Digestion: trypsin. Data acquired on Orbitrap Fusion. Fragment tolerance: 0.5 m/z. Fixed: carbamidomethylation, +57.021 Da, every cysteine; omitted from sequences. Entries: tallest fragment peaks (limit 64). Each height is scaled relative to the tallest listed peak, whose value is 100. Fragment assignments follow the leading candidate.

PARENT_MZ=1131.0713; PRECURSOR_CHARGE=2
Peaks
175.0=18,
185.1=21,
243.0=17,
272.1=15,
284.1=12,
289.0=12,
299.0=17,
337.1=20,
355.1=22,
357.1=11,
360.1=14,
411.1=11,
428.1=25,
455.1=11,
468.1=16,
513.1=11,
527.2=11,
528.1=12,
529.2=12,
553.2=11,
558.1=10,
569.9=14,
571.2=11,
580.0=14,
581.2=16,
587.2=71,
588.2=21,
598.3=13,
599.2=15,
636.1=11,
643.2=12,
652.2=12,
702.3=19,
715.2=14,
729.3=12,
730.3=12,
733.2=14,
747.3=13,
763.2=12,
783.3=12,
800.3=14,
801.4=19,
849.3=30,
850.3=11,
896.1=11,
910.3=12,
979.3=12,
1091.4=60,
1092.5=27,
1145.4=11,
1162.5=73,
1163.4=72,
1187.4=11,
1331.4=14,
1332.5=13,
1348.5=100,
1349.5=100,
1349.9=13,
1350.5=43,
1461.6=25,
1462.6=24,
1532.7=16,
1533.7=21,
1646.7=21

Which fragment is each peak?
- y1 +R, 175.0
- y2 +N, 289.0
- y3 +A, 360.1
- y5 +NL, 587.2
- y6 +D, 702.3
- y7 +F, 849.3
- y9 +NQ, 1091.4
- y10 +A, 1162.5
- y11 +W, 1348.5
- y12 +I, 1461.6
- y13 +A, 1532.7
- y14 +N, 1646.7
- b2 +LA, 185.1
- b3 +S, 272.1
- b7, 729.3
- b8 +A, 800.3
- b4-H2O, 355.1
- b5-H2O, 468.1
- b8-NH3, 783.3
- y5 M+1, 588.2
- y7 M+1, 850.3
- y9 M+1, 1092.5
- y11 M+1, 1349.5
- y12 M+1, 1462.6

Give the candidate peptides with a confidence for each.
  LASTIENAIWANQFDNLANR (confident)